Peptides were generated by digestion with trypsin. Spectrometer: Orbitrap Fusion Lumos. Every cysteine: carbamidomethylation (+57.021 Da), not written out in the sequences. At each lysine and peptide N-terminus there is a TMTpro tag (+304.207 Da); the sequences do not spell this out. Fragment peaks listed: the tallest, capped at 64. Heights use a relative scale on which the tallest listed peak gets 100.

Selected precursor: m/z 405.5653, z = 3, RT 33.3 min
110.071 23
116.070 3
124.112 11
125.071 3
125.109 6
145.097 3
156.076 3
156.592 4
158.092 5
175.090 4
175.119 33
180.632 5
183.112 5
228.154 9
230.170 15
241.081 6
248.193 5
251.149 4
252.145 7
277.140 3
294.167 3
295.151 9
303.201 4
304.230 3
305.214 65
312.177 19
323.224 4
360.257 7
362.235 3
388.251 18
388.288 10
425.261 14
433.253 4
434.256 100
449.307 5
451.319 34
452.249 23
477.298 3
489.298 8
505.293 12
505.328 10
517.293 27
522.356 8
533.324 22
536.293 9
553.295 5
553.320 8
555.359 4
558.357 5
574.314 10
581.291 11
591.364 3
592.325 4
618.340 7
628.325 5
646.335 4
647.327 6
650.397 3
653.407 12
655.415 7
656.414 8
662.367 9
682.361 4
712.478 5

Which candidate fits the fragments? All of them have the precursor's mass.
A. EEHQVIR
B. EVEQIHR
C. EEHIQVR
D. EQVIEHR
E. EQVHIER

Which one? B, EVEQIHR.

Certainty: 99%
Peaks accounted for: 110.07 is imm(H); 156.59 is y2++; 158.09 is y1-NH3; 175.12 is y1; 294.17 is y2-H2O; 295.15 is y2-NH3; 305.21 is tag ion; 312.18 is y2; 425.26 is y3; 434.26 is b1; 505.33 is a2; 533.32 is b2; 536.29 is y4-NH3; 553.32 is y4; 662.37 is b3; 682.36 is y5